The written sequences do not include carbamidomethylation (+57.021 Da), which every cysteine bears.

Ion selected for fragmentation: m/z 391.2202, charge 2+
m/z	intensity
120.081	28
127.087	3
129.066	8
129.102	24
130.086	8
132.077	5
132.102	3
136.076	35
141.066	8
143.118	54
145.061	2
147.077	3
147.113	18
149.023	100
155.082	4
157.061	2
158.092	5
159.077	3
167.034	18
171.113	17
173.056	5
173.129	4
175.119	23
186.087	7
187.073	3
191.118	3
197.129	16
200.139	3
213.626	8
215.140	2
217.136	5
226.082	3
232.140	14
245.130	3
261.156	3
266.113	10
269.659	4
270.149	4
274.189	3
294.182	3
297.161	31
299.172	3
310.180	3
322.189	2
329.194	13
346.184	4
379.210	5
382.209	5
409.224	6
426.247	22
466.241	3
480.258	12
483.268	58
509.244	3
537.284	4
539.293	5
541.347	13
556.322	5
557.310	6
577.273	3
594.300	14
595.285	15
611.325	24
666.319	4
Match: GLQGPPGR
How sure: firm, 99%
Other possibilities: none
Mods: none
Formula: C33H56N12O10
Mass error: +2.1 ppm
Bond coverage: 6 of 7
Order not shown by the fragments: G1-L2
Explained peaks: [(175.119, "y1"), (232.140, "y2"), (329.194, "y3"), (426.247, "y4"), (213.626, "y4 2+"), (483.268, "y5"), (611.325, "y6"), (171.113, "b2"), (299.172, "b3"), (158.092, "y1-NH3"), (409.224, "y4-NH3"), (466.241, "y5-NH3"), (594.300, "y6-NH3"), (143.118, "a2")]

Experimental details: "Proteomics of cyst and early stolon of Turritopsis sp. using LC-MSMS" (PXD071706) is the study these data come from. Digest: trypsin. Recorded with HCD fragmentation (instrument: LTQ Orbitrap).